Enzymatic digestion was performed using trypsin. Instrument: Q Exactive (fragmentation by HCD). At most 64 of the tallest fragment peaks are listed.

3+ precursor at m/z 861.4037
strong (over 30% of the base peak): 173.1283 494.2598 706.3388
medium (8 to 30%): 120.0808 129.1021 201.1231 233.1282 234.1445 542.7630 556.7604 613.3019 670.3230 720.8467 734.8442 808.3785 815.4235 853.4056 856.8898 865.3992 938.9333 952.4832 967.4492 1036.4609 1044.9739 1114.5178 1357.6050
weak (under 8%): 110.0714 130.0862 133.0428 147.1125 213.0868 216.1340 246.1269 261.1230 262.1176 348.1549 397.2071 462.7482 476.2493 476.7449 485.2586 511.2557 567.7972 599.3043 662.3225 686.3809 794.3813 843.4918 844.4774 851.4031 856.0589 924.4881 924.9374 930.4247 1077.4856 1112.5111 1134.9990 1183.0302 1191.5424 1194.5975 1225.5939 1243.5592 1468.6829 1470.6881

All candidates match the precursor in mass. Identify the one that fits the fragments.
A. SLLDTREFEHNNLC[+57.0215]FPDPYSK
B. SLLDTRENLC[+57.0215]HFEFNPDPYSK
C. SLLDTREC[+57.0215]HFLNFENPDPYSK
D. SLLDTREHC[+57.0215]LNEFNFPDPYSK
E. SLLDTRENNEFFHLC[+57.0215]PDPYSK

Option D. Matched b and y ions stand at 15 for A, 17 for B, 17 for C, 30 for D and 13 for E.

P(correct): 99%
Fragment annotation:
110.0714,imm. H
120.0808,imm. F
129.1021,y1-H2O
130.0862,y1-NH3
133.0428,imm. C(cam)
147.1125,y1
173.1283,a2
201.1231,b2
213.0868,PD internal
216.1340,y2-H2O
233.1282,PY-CO internal
234.1445,y2
261.1230,PY internal
262.1176,FN internal
348.1549,PYS internal
397.2071,y3
476.2493,y4-H2O
476.7449,b8++
494.2598,y4
556.7604,b9++
613.3019,b10++
670.3230,b11++
686.3809,b6
706.3388,y6
734.8442,b12++
808.3785,b13++
815.4235,b7
853.4056,y7
856.8898,b14-NH3++
865.3992,b14++
924.4881,a8
930.4247,b15-NH3++
938.9333,b15++
952.4832,b8
967.4492,y8
1036.4609,b17-NH3++
1044.9739,b17++
1077.4856,y17++
1112.5111,b9
1114.5178,y9
1134.9990,y18++
1183.0302,y19-NH3++
1191.5424,y19++
1225.5939,b10
1243.5592,y10
1357.6050,y11
1468.6829,b12
1470.6881,y12